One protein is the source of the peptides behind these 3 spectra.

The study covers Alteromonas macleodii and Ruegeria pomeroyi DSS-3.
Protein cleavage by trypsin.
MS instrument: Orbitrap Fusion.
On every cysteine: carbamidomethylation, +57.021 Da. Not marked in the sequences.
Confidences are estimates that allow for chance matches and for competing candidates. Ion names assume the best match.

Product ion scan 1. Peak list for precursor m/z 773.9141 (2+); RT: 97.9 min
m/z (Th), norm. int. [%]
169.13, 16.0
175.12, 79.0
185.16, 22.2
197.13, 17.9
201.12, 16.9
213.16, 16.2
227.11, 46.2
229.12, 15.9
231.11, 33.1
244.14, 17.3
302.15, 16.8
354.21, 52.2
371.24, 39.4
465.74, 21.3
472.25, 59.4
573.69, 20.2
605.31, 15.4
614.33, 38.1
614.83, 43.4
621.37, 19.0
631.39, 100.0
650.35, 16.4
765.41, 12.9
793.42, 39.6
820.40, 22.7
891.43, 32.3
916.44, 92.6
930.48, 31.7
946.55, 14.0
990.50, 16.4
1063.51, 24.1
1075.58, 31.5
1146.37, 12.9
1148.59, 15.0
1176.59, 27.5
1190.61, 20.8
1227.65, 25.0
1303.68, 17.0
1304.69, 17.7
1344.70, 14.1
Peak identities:
mz,ion
169.13,int PV-CO
175.12,y1
197.13,int PV
201.12,int SL
227.11,b2-NH3
229.12,int ID
244.14,b2
354.21,y3-NH3
371.24,y3
472.25,b4
631.39,y5
916.44,b8
1063.51,b9
1075.58,y9
1148.59,a10
1176.59,b10
1190.61,y10
1303.68,y11
1304.69,y11 iso1
ID: SRIDESLDFIPVR
Chance of being right: 99%

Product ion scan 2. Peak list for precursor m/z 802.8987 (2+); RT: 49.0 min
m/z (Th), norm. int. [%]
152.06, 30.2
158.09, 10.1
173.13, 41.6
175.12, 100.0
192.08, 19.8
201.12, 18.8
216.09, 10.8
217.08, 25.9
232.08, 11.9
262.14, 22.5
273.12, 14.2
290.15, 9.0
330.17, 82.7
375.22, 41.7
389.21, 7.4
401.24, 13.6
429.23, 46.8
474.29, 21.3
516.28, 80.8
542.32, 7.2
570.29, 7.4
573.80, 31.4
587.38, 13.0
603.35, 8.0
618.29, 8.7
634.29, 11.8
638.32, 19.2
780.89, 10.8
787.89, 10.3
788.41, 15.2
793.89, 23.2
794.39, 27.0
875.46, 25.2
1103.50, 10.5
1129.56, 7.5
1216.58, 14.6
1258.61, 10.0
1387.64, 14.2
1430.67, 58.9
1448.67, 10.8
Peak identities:
mz,ion
158.09,y1-NH3
173.13,a2
175.12,y1
201.12,b2
273.12,y2-NH3
290.15,y2
330.17,b3
389.21,y3
429.23,int TLVD
516.28,y9++
573.80,y10++
603.35,y5
638.32,y11++
793.89,precursor-H2O++
794.39,precursor-NH3++
875.46,y8
1103.50,b10
1129.56,y10-NH3
1216.58,b11
1258.61,y11-NH3
1387.64,y12-NH3
1430.67,b13
ID: SIEEDRSGQTLVDR
Chance of being right: 99%

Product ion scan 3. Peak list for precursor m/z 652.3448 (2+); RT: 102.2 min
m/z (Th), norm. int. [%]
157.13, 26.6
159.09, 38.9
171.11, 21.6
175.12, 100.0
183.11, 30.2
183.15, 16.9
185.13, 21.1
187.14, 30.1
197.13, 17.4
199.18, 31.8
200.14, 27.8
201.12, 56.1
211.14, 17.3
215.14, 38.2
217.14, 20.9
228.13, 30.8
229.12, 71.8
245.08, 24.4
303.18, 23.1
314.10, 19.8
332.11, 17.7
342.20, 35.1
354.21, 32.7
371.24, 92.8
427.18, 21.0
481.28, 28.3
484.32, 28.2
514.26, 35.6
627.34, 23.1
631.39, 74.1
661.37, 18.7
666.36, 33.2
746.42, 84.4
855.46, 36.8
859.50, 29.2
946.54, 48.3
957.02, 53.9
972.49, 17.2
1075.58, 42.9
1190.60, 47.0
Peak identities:
mz,ion
175.12,y1
183.15,int IP-CO
197.13,int PV
201.12,a2
211.14,int IP
229.12,b2
245.08,int DE
314.10,int DES-H2O
332.11,int DES
354.21,y3-NH3
371.24,y3
427.18,b4-H2O
484.32,y4
631.39,y5
746.42,y6
859.50,y7
946.54,y8
1075.58,y9
1190.60,y10
ID: IDESLDFIPVR
Chance of being right: 90%

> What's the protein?
Molybdenum cofactor biosynthesis protein B (SPO0291, Q5LX71, Ruegeria pomeroyi).

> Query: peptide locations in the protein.
SRIDESLDFIPVR (2-14), IDESLDFIPVR (4-14), SIEEDRSGQTLVDR (25-38).

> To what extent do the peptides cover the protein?
In residues: 27 of 180, or 15%.